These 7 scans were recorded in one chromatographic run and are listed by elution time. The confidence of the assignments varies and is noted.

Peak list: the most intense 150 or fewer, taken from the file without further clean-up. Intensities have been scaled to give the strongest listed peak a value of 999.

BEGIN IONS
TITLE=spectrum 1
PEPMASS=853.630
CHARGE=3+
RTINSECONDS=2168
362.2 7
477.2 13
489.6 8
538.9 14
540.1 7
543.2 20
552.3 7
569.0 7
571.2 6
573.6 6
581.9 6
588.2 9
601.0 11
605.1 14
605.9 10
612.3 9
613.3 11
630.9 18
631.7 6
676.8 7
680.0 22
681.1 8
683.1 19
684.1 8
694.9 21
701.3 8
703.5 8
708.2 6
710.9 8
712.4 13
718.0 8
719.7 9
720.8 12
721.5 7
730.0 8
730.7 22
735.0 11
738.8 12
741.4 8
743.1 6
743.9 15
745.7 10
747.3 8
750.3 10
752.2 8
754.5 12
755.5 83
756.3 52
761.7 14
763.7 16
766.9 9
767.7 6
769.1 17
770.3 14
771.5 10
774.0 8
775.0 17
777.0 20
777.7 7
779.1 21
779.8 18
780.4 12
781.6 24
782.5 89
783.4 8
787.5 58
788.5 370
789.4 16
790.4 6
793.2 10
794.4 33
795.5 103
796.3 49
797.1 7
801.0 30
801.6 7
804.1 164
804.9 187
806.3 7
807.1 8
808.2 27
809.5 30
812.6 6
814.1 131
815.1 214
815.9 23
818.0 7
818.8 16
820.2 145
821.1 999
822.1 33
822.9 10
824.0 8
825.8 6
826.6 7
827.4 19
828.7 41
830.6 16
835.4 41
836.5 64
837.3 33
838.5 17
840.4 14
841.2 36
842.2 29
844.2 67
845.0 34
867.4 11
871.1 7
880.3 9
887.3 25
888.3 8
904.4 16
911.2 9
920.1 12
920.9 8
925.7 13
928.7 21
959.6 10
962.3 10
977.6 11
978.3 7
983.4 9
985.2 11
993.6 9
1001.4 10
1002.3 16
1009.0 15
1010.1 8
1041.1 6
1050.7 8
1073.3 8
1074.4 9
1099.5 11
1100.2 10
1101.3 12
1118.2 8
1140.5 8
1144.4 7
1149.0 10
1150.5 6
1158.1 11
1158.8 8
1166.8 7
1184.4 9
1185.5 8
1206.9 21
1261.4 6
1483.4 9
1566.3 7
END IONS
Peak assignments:
m/z 680.0: b12²⁺
m/z 694.9: b13-H3PO4²⁺
m/z 801.0: y20³⁺
m/z 804.9: b21³⁺
m/z 821.1: parent-H3PO4³⁺
m/z 928.7: b17-H3PO4²⁺
m/z 1206.9: b21²⁺
Match: ASLRDS(+79.97)GHGDS(+79.97)DQADS(+79.97)DQDTNK
Estimated probability: 75%
Other contenders: AS(+79.97)LRDS(+79.97)GHGDSDQADS(+79.97)DQDTNK (10%); AS(+79.97)LRDSGHGDS(+79.97)DQADS(+79.97)DQDTNK (5%)
Positional isomers that this scan does not fully resolve.

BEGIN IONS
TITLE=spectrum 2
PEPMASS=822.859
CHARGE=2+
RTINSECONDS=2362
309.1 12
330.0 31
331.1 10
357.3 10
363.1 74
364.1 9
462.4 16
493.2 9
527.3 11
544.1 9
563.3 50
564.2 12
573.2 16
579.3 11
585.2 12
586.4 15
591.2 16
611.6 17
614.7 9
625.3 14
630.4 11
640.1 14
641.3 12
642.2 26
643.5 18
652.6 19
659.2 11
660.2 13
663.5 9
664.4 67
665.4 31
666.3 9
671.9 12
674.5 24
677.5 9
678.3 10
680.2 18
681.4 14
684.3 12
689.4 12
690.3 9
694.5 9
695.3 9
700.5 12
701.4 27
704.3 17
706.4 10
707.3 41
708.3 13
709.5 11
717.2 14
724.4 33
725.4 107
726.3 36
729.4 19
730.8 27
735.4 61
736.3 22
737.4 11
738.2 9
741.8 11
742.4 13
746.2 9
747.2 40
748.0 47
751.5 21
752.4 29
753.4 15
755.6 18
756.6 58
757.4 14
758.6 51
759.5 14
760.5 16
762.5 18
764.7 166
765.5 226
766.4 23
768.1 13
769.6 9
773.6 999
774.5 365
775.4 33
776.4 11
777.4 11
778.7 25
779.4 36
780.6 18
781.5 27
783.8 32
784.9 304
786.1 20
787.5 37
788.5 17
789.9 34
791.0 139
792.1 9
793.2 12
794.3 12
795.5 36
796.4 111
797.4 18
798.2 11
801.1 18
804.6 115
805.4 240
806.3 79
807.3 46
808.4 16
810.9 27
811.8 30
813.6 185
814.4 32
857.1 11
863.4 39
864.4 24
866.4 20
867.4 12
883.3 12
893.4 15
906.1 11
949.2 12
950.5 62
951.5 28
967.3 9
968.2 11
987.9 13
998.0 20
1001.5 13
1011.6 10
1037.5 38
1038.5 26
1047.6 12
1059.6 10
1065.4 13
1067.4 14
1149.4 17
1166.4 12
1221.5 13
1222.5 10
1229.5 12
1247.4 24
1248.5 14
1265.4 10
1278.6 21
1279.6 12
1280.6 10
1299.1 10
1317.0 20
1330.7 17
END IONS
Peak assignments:
m/z 363.1: y3
m/z 364.1: y3+i
m/z 563.3: y5
m/z 564.2: y5+i
m/z 664.4: y6
m/z 665.4: y6+i
m/z 735.4: y7
m/z 736.3: y7+i
m/z 773.6: parent-H3PO4²⁺
m/z 813.6: parent-H2O²⁺
m/z 863.4: y9
m/z 864.4: y9+i
m/z 950.5: y10
m/z 951.5: y10+i
m/z 1037.5: y11
m/z 1038.5: y11+i
m/z 1278.6: y14
m/z 1279.6: y14+i
Match: QAS(+79.97)GPSSSGAATTVSEK
Estimated probability: 98%

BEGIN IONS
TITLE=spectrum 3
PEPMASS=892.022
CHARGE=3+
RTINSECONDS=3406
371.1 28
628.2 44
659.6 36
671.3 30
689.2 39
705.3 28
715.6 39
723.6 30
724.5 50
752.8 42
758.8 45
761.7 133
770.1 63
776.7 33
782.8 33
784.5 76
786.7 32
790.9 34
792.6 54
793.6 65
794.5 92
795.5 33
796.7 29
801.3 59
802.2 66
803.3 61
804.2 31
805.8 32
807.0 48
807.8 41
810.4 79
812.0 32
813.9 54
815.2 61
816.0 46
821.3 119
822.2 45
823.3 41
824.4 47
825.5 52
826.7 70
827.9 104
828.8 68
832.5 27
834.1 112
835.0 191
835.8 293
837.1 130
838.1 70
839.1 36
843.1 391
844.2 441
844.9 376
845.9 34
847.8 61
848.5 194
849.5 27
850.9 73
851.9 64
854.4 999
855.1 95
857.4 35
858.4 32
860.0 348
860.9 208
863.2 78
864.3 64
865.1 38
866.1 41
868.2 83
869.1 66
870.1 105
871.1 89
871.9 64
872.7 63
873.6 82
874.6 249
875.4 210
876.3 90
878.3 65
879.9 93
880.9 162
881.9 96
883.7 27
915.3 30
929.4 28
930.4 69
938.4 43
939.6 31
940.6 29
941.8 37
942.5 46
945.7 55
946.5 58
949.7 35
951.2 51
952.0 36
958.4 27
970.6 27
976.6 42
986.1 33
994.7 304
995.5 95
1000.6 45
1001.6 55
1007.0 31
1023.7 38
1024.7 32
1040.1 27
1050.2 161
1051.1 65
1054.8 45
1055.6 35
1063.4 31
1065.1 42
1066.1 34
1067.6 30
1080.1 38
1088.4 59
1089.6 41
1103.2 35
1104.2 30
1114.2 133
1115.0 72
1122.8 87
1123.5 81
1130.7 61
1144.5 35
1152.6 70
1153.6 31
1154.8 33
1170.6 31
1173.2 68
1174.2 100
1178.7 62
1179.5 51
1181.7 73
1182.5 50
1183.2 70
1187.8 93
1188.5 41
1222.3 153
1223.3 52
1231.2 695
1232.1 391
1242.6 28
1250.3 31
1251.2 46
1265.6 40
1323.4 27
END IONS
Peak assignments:
m/z 628.2: y5
m/z 929.4: y7
m/z 1122.8: y18²⁺
Match: RSADC(+57.02)S(+79.97)VQTDDEDNADWEQPVR selected as M+1
Estimated probability: 15%
Other contenders: RS(+79.97)ADC(+57.02)SVQTDDEDNADWEQPVR selected as M+1 (10%)
Positional isomers that this scan does not fully resolve.

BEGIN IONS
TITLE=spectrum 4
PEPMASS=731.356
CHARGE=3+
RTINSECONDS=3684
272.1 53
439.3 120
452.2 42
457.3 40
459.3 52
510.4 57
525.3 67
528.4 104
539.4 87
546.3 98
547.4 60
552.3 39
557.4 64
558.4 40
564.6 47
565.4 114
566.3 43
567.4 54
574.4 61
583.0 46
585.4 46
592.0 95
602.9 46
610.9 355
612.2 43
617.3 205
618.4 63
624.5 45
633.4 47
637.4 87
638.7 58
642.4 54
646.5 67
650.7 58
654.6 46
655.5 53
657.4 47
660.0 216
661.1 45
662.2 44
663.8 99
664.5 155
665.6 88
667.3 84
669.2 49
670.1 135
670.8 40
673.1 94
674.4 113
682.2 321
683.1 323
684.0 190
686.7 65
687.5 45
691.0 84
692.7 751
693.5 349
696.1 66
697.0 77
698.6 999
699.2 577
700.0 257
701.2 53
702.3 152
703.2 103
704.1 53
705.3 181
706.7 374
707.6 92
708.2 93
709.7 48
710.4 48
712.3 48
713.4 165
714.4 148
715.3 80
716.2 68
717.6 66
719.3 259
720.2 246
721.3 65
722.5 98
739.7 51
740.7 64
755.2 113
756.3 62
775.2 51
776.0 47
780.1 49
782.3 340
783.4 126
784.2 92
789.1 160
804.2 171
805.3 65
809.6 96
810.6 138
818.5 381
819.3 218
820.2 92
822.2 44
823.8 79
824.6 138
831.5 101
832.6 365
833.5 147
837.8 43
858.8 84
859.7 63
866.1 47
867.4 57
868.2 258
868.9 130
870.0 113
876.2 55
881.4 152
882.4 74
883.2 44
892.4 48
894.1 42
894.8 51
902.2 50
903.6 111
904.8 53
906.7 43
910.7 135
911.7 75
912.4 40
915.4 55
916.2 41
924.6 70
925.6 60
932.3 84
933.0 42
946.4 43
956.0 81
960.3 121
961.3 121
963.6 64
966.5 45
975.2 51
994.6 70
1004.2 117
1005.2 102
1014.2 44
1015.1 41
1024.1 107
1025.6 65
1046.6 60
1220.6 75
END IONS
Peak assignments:
m/z 272.1: b3
m/z 439.3: b6-H2O
m/z 528.4: b7
m/z 585.4: b8
m/z 592.0: y10²⁺
m/z 682.2: b9
m/z 698.6: parent-H3PO4³⁺
m/z 699.2: y12²⁺
m/z 702.3: y21³⁺
m/z 706.7: y13-H3PO4²⁺
m/z 755.2: y14-H3PO4²⁺ or y13²⁺
m/z 804.2: y14²⁺
m/z 832.6: y15²⁺
m/z 868.2: y16²⁺
m/z 903.6: y17²⁺
m/z 932.3: y18²⁺
m/z 960.3: b21-H3PO4²⁺ or y19²⁺
m/z 1004.2: y20²⁺
Match: SPSGGAAGPLLTPSQS(+79.97)LDGSRR selected as M+1
Estimated probability: 35%
Other contenders: SPSGGAAGPLLTPS(+79.97)QSLDGSRR selected as M+1 (30%); SPSGGAAGPLLT(+79.97)PSQSLDGSRR selected as M+1 (25%)
Positional isomers that this scan does not fully resolve.

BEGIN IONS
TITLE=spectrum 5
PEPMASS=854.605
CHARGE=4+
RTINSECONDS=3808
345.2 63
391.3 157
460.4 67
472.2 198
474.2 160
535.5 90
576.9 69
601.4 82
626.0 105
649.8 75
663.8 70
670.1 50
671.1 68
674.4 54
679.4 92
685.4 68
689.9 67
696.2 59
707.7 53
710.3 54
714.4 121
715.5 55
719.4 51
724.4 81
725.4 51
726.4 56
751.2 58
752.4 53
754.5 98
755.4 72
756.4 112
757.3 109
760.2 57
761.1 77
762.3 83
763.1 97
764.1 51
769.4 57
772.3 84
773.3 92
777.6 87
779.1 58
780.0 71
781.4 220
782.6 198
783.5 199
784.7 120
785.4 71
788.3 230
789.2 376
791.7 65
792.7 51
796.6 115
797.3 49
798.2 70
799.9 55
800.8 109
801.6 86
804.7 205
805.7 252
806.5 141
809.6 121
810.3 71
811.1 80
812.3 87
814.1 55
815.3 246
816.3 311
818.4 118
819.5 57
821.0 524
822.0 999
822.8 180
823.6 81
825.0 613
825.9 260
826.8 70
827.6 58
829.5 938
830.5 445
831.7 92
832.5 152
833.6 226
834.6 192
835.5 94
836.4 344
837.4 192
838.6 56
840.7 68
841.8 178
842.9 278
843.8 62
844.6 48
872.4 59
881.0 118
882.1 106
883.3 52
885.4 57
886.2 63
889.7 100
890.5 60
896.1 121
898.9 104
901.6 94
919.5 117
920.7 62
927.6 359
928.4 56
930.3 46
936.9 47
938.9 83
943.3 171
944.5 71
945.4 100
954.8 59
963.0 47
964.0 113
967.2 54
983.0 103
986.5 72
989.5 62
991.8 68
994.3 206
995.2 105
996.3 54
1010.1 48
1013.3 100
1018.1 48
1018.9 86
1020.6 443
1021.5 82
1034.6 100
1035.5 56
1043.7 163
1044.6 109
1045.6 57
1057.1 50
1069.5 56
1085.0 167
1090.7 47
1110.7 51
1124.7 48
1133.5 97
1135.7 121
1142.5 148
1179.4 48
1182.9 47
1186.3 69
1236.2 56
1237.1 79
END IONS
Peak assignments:
m/z 345.2: b4
m/z 472.2: y4
m/z 535.5: y9²⁺
m/z 601.4: y5
m/z 714.4: y6
m/z 715.5: y6+i
m/z 754.5: y12²⁺
m/z 773.3: b8
m/z 781.4: b16²⁺
m/z 812.3: b9-H2O
m/z 829.5: parent-H3PO4⁴⁺
m/z 927.6: y15²⁺
m/z 943.3: b10
m/z 944.5: b10+i
m/z 1018.9: b20²⁺
m/z 1020.6: y17²⁺
m/z 1069.5: y9
m/z 1085.0: y18²⁺
m/z 1135.7: y19²⁺
Match: GSAESPDEGITTTEGEGEC(+57.02)EQT(+79.97)PEELEPVEK selected as M+1
Estimated probability: 98%

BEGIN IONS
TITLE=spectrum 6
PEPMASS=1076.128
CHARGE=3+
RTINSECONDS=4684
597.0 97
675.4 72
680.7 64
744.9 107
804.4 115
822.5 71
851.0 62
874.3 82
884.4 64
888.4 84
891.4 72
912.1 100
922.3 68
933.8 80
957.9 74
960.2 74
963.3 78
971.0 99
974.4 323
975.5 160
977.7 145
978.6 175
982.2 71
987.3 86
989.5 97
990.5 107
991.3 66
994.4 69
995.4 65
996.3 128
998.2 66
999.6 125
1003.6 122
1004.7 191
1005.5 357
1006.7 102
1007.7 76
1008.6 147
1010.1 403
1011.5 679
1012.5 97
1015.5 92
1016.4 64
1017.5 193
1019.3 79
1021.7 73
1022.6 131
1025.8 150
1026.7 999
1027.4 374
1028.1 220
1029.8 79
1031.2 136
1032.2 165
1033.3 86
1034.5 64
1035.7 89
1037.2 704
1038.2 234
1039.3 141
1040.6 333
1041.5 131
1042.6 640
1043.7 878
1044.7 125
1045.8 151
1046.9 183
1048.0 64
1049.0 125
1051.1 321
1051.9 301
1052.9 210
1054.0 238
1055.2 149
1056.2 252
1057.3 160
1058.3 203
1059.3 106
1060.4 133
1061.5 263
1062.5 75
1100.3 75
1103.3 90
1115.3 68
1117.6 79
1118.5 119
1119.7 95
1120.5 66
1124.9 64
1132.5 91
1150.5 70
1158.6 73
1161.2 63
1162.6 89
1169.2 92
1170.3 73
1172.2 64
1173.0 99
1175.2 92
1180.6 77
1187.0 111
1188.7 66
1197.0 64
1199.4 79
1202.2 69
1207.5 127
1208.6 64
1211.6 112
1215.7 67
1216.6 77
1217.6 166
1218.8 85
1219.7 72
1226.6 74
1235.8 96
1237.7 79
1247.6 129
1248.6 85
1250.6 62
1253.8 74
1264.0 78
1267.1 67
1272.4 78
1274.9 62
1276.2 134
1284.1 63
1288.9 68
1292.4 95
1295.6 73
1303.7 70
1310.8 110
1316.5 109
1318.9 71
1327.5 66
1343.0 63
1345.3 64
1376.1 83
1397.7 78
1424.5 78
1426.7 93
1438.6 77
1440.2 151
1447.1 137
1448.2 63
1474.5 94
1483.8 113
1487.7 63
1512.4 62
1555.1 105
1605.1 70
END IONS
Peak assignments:
m/z 675.4: y6
m/z 744.9: y14²⁺
m/z 804.4: y7
m/z 888.4: b8
m/z 974.4: y9
m/z 975.5: y9+i
m/z 989.5: b9
m/z 1061.5: y10
m/z 1062.5: y10+i
m/z 1118.5: b10
m/z 1119.7: b10+i
m/z 1132.5: y11
m/z 1162.6: b22-H3PO4²⁺
m/z 1211.6: b22²⁺
m/z 1217.6: b11
m/z 1247.6: y12
m/z 1248.6: y12+i
m/z 1276.2: b23²⁺
m/z 1376.1: b25²⁺
m/z 1426.7: b26²⁺
Match: TVDETDNLTEVS(+79.97)S(+79.97)GEQLDASGLEAETLNK selected as M+1
Estimated probability: 85%

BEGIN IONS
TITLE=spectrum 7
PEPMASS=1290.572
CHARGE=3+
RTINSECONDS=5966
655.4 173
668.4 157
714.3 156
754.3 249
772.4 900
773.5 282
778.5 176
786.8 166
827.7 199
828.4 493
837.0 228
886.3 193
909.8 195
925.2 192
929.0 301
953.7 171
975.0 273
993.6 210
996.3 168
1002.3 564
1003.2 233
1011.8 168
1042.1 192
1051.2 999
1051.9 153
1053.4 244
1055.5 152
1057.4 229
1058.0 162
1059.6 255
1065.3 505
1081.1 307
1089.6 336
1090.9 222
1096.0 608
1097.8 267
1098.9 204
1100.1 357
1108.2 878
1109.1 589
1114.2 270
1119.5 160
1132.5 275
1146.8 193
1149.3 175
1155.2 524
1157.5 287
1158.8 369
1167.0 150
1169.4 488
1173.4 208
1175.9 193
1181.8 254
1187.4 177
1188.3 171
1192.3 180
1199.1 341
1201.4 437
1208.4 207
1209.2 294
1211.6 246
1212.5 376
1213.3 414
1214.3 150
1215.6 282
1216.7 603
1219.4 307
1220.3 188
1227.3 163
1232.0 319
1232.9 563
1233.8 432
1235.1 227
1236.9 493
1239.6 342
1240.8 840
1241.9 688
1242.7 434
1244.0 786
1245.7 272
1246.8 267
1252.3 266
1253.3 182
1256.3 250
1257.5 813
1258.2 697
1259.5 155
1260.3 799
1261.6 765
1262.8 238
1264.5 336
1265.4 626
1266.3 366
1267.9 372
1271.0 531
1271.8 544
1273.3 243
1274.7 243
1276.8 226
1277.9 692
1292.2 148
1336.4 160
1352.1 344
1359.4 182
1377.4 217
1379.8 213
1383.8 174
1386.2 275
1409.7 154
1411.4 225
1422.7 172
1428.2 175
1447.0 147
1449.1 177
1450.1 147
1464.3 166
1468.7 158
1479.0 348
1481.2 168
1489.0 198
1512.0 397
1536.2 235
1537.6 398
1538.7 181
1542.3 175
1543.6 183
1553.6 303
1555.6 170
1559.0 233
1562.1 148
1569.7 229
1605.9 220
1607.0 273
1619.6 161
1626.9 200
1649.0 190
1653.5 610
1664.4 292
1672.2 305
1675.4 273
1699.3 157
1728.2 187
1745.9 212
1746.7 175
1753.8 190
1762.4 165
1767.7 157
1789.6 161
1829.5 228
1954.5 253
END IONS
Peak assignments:
m/z 772.4: y20³⁺ or y13²⁺
m/z 929.0: y16²⁺
m/z 1002.3: y17²⁺ or y18-H3PO4²⁺
m/z 1042.1: b18²⁺ or y18-H2O²⁺
m/z 1051.2: y18²⁺
m/z 1108.2: y19²⁺
m/z 1114.2: b20-H3PO4²⁺
m/z 1157.5: y20²⁺
m/z 1211.6: b21²⁺
m/z 1257.5: parent-H3PO4³⁺
m/z 1271.0: y22²⁺
m/z 1512.0: y26²⁺
m/z 1543.6: y13
m/z 1605.9: b28²⁺
m/z 1653.5: b14
m/z 1767.7: b15 or y15-H2O
Match: ELEQMDVS(+79.97)SEVNIVNPFALEPTTLDNEDS(+79.97)DTKK selected as M+2
Estimated probability: 30%
Other contenders: ELEQMDVSS(+79.97)EVNIVNPFALEPTTLDNEDS(+79.97)DTKK selected as M+2 (20%); ELEQMDVS(+79.97)SEVNIVNPFALEPTTLDNEDSDT(+79.97)KK selected as M+2 (15%); ELEQMDVSS(+79.97)EVNIVNPFALEPTTLDNEDSDT(+79.97)KK selected as M+2 (10%)
Positional isomers that this scan does not fully resolve.

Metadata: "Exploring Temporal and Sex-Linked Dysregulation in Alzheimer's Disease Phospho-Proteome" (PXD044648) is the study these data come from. The sample was prepared from Mus musculus. Global hippocampal phosphoproteome profiling of the 5XFAD familial Alzheimer's disease mouse model versus wild-type mice across three ages (three, six and nine months) with equal numbers of males and females. These runs belong to the nine-month time point. Conditions of this sample: material: hippocampus; time: 9 months of age; extract: TiO2-enriched phosphopeptides. Enzymatic digestion was performed using trypsin. Instrument: LTQ Orbitrap Elite (fragmentation by CID). Fragment tolerance: 0.5 m/z.